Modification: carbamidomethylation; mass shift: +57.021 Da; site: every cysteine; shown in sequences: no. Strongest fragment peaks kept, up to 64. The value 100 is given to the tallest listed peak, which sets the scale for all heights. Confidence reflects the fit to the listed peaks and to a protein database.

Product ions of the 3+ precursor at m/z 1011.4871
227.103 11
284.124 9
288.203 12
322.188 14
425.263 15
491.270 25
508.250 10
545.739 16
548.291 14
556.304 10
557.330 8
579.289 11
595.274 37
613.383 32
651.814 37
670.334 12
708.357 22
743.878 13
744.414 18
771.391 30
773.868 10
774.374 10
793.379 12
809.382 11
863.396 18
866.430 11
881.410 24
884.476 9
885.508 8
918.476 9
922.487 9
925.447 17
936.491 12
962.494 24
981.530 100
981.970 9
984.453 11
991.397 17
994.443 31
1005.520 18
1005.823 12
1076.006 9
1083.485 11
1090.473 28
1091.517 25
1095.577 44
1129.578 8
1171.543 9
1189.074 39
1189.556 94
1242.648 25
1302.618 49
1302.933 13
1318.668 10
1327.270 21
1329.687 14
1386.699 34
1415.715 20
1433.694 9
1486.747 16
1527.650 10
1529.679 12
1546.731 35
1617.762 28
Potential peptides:
#1 (+42.01)-MENSEKTEVVLLACGSFNPITNMHLR	0.90
Intensity explained: 62%
Backbone bonds with an ion: 16 of 25
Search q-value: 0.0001
Protein match: Nicotinamide/nicotinic acid mononucleotide adenylyltransferase 1 (NMNAT1, Q9HAN9)
Measured neutral mass: 3031.439 Da
Peak identities:
  288.203 y2
  425.263 y3
  556.304 y4
  771.391 y6
  884.476 y7
  981.530 y8
  491.270 y8 2+
  1095.577 y9
  548.291 y9 2+
  1242.648 y10
  1329.687 y11
  1386.699 y12
  1546.731 y13
  773.868 y13 2+
  1617.762 y14
  809.382 y14 2+
  991.397 b8
  1090.473 b9
  545.739 b9 2+
  1189.556 b10
  595.274 b10 2+
  1302.618 b11
  651.814 b11 2+
  1415.715 b12
  708.357 b12 2+
  1486.747 b13
  743.878 b13 2+
  1529.679 y13-NH3
  1171.543 b10-H2O
  1005.823 precursor-NH3 3+
  774.374 y13 2+ isotope

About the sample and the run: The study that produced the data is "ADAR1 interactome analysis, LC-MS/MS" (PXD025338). Organism: Homo sapiens. The study examines how the E3 ubiquitin ligase SMURF2 regulates the RNA editing enzyme ADAR1p110 and its protein-protein interactions. Tagged ADAR1p110 or MYC-tagged proteins were immunoprecipitated from transduced HEK-293T cells and the co-purified proteins were identified by LC-MS/MS. The sample: strain: HEK-293T; material: cells. Proteins were proteolysed with trypsin. Mass spectrometer: Q Exactive. Fragmentation method: HCD.